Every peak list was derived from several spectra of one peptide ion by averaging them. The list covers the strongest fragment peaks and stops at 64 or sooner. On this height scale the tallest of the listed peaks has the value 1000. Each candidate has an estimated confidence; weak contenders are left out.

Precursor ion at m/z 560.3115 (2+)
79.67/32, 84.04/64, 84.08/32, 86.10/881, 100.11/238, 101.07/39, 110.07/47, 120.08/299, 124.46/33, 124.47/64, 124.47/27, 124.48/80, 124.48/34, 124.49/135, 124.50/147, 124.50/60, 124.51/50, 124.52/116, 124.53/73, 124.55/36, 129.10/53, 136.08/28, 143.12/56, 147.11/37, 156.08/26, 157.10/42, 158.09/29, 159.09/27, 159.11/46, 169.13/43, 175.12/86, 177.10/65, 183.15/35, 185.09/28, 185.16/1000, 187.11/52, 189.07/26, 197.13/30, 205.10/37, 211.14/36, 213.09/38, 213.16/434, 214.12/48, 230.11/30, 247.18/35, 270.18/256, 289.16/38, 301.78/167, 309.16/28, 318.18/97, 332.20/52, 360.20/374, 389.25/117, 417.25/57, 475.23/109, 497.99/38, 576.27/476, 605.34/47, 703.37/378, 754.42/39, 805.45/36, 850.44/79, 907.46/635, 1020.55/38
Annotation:
y1 +R: 175.12
y3 +GG: 289.16
y4 +A: 360.20
y5 +D: 475.23
y6 +T: 576.27
y7 +I(me): 703.37
y8 +F: 850.44
y9 +G: 907.46
y10 +L: 1020.55
b2 +VL: 213.16
b3 +G: 270.18
b4 +F: 417.25
y1-NH3: 158.09
a2: 185.16
a4: 389.25
int GF-CO: 177.10
int GF: 205.10
int LGF: 318.18
int GFI(me): 332.20
Imm-L/I: 86.10
Imm-F: 120.08
Call: VLGFI(me)TDAGGR [near certain]
Modifications: methylation on I5
Matched intensity: 70%
From protein: Phosphoenolpyruvate-protein phosphotransferase (ptsI, P08839)
Position in protein: 176-186
Protein's organism: Escherichia coli

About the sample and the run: Sample: Escherichia coli. Ions fragmented via HCD.